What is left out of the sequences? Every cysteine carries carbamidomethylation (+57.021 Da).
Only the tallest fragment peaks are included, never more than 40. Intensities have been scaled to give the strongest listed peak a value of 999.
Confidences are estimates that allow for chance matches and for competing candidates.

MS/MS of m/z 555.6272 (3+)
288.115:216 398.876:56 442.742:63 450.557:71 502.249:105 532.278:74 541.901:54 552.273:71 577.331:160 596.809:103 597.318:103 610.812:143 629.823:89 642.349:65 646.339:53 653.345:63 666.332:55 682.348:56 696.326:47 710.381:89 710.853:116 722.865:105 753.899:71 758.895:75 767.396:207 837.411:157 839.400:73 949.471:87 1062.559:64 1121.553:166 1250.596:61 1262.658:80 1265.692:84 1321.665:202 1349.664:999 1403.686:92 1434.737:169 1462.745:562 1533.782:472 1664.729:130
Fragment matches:
mz,ion
288.115,b3 +SAE
502.249,b5 +LT
696.326,b7 +GH
1121.553,b11
610.812,b12 2+ +V
1349.664,b13 +E
1462.745,b14 +I
1533.782,b15 +A
767.396,b15 2+
552.273,b11-H2O 2+
666.332,b13-H2O 2+
722.865,b14-H2O 2+
1321.665,a13
Putative peptide: SAELTGHKPAEVEIAL (0.99)
PTMs: none
Precursor mass error: -11.0 ppm
Intensity explained: 59%
Backbone bonds with an ion: 8 of 15
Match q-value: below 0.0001
Observed mass: 1663.860 Da
Order not fixed by the main ion series: S1-E3, L4-T5, G6-H7, K8-E11

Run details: Enzyme used for proteolysis: trypsin.